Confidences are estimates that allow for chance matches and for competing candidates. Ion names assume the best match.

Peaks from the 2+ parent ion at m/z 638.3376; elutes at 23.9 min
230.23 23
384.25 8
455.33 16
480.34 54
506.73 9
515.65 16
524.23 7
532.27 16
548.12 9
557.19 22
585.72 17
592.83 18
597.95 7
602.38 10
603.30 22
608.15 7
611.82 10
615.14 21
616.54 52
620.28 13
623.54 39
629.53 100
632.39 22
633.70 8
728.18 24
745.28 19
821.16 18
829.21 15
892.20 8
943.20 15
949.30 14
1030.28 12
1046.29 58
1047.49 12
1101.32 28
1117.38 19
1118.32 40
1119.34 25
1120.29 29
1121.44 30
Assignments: y5 at 548.12, b4-NH3 at 597.95, b4 at 615.14, prec-H2O(2+) at 629.53, b5 at 728.18, y7 at 821.16, b6 at 829.21, y8 at 892.20, b7 at 943.20, y9 at 949.30, b8 at 1030.28, b9 at 1101.32
Peptide: [+229.1629]-PGAC[+57.0215]ITNSAR [almost certain, 99%]
Mods: a TMT 6/10/11-plex tag on the N-terminus and carbamidomethylation on C4
Intensity explained: 30%
Bond coverage: 9 of 9
Precursor neutral mass: 1274.661 Da
Order not fixed by the main ion series: none

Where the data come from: Source species: Mus musculus. For digestion, trypsin was used. Fragmented using CID. Low-resolution MS/MS; allow 0.5 m/z on fragment masses.